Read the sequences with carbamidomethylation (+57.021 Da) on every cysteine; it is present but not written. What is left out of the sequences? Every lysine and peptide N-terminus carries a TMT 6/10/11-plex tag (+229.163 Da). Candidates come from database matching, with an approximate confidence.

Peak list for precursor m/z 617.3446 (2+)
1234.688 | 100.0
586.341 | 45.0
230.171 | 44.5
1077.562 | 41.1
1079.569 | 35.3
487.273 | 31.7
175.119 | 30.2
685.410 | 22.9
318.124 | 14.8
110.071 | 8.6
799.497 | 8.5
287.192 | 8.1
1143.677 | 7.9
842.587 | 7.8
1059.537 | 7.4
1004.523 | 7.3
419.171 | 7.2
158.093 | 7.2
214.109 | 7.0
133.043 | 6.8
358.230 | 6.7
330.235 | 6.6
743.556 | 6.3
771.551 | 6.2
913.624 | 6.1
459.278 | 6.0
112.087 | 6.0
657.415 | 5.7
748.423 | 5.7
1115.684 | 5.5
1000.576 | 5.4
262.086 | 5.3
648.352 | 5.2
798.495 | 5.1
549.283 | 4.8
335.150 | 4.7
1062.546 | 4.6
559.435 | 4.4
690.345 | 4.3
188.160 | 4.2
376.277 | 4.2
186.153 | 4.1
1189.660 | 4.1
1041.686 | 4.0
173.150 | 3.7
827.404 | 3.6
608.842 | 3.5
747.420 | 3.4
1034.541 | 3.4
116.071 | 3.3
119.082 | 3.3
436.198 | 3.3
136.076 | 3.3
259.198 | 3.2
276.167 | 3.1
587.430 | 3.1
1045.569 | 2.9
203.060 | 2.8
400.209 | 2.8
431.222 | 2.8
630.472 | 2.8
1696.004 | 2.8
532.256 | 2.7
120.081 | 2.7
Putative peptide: GAEVVLTCR 99%
PTMs: only the fixed ones
Calculated monoisotopic mass: 1232.6750 Da
Error: -0.3 ppm
Matched intensity: 44%
Backbone bonds with an ion: 8 of 8
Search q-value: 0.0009
Taxon: Homo sapiens
Precursor neutral mass: 1232.675 Da
Matched peaks: {"175.119": "y1 +R", "335.150": "y2 +C", "436.198": "y3 +T", "549.283": "y4 +L", "648.352": "y5 +V", "747.420": "y6 +V", "287.192": "b1 +G", "358.230": "b2 +A", "487.273": "b3 +E", "586.341": "b4 +V", "685.410": "b5 +V", "798.495": "b6 +L", "158.093": "y1-17", "318.124": "y2-17", "419.171": "y3-17", "532.256": "y4-17", "259.198": "a1", "330.235": "a2", "459.278": "a3", "657.415": "a5", "112.087": "imm. R-17", "133.043": "imm. C(cam)", "230.171": "intact tag"}

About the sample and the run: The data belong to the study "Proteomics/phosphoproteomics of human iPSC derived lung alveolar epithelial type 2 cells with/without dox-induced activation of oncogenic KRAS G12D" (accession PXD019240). organism=Homo sapiens. Sample conditions: strain: iPSC line with NKX2-1 GFP and SFTPC tdTomato reporters; material: iPSC-derived alveolar epithelial type 2 cells; genotype: doxycycline-inducible KRAS G12D in AAVS1; extract: whole proteome; tmt mix: doxycycline vs vehicle. The digesting enzyme was trypsin. Data were collected on Q Exactive HF-X. Peaks come from MaxQuant's processed lists, in which most multiply charged fragments are given as 1+.